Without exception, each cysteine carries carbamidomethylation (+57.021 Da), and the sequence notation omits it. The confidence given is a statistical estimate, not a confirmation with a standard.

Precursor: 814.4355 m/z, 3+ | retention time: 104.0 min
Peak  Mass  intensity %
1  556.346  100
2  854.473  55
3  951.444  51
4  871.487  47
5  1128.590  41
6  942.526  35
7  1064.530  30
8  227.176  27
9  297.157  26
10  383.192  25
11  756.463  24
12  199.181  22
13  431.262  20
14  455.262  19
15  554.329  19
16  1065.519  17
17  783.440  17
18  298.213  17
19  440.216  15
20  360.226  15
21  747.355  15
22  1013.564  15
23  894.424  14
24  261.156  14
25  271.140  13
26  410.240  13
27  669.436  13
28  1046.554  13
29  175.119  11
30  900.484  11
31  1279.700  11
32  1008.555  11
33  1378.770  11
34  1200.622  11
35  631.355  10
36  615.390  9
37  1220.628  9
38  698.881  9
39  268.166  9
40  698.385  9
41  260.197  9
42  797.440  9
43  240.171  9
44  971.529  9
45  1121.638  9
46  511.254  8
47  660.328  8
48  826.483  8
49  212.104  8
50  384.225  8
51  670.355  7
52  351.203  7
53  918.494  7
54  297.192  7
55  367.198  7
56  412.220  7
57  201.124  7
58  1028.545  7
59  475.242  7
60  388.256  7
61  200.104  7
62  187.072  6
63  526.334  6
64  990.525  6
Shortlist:
  ILAFGDSLTAGPGIGAEDSLPAQLK (0.95)
Backbone bonds with an ion: 12 of 24; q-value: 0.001; Neutral mass: 2440.285 Da
Annotated peaks:
m/z 260.197: y2
m/z 388.256: y3
m/z 556.346: y5
m/z 669.436: y6
m/z 756.463: y7
m/z 871.487: y8
m/z 1128.590: y11
m/z 698.385: y14++
m/z 227.176: b2
m/z 298.213: b3
m/z 918.494: b9
m/z 1046.554: b11
m/z 1200.622: b13
m/z 900.484: b9-H2O
m/z 971.529: b10-H2O
m/z 1028.545: b11-H2O
m/z 199.181: a2
m/z 200.104: internal AQ
m/z 201.124: internal SL
m/z 212.104: internal GPG
m/z 268.166: internal PGI
m/z 297.157: internal PAQ
m/z 410.240: internal LPAQ
m/z 698.881: y14++ iso1

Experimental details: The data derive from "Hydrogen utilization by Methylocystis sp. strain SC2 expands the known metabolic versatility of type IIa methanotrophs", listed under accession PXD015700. Species sampled: Methylocystis hydrogenophila. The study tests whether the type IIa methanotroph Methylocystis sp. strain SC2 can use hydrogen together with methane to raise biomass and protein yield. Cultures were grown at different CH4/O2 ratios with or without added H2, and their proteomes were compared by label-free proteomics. Proteins were digested with trypsin. Acquired on Q Exactive.